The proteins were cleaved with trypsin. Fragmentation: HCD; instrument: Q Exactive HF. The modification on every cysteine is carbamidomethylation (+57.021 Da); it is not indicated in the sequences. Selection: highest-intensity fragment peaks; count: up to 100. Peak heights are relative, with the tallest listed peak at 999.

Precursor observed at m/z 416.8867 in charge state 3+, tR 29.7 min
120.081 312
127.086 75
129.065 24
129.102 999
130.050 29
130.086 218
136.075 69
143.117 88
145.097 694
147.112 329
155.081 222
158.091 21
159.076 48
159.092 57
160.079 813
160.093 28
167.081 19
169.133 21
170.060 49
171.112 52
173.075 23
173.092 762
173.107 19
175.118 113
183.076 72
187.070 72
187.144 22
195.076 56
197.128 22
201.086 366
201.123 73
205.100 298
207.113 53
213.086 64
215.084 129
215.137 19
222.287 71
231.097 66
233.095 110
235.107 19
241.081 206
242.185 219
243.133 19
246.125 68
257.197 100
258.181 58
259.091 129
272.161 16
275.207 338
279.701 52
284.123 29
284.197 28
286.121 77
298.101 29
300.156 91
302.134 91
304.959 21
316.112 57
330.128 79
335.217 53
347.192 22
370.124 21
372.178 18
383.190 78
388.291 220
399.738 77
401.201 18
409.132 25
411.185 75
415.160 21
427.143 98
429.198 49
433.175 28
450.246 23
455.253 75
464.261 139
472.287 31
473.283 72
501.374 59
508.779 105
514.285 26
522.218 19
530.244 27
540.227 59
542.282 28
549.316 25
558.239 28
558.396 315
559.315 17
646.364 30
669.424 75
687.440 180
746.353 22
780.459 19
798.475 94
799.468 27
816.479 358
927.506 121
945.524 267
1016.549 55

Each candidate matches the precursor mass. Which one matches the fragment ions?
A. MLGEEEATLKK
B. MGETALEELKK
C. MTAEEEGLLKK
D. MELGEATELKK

Result: C, MTAEEEGLLKK.

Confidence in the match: very strong, 99%
Peaks accounted for: 147.112 [y1]; 275.207 [y2]; 388.291 [y3]; 501.374 [y4]; 558.396 [y5]; 279.701 [y5^2]; 687.440 [y6]; 816.479 [y7]; 945.524 [y8]; 1016.549 [y9]; 508.779 [y9^2]; 233.095 [b2]; 433.175 [b4]; 129.102 [y1-H2O]; 130.086 [y1-NH3]; 257.197 [y2-H2O]; 258.181 [y2-NH3]; 669.424 [y6-H2O]; 335.217 [y6-H2O^2]; 798.475 [y7-H2O]; 399.738 [y7-H2O^2]; 927.506 [y8-H2O]; 464.261 [y8-H2O^2]; 215.084 [b2-H2O]; 286.121 [b3-H2O]; 415.160 [b4-H2O]; 205.100 [a2]; 284.123 [internal TAE-H2O]; 284.197 [internal GLL]; 298.101 [internal EEG-H2O]; 300.156 [internal EGL]; 302.134 [internal TAE]; 316.112 [internal EEG]; 330.128 [internal AEE]; 429.198 [internal EEGL]